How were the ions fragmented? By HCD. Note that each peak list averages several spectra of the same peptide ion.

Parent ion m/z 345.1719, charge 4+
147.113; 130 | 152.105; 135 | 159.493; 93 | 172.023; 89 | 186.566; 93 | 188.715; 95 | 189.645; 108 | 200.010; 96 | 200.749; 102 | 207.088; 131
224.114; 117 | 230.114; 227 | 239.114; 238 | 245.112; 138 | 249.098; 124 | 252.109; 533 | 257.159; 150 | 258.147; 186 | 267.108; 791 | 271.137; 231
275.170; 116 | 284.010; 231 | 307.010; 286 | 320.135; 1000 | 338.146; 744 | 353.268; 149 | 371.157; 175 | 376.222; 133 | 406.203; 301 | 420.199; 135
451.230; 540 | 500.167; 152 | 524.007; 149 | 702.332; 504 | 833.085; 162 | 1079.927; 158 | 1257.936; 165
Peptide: HEALHNHYTQK 0.99
PTMs: none
Identified fragments:
m/z 320.135: b3-H2O
m/z 267.108: b2
m/z 338.146: b3
m/z 451.230: b4
m/z 252.109: int HN
m/z 702.332: b6
m/z 239.114: a2
m/z 230.114: int TQ
m/z 258.147: y2-NH3
m/z 257.159: y2-H2O
m/z 420.199: b7 2+
m/z 376.222: y3
m/z 147.113: y1
m/z 249.098: b2-H2O
m/z 224.114: int HN-CO
m/z 275.170: y2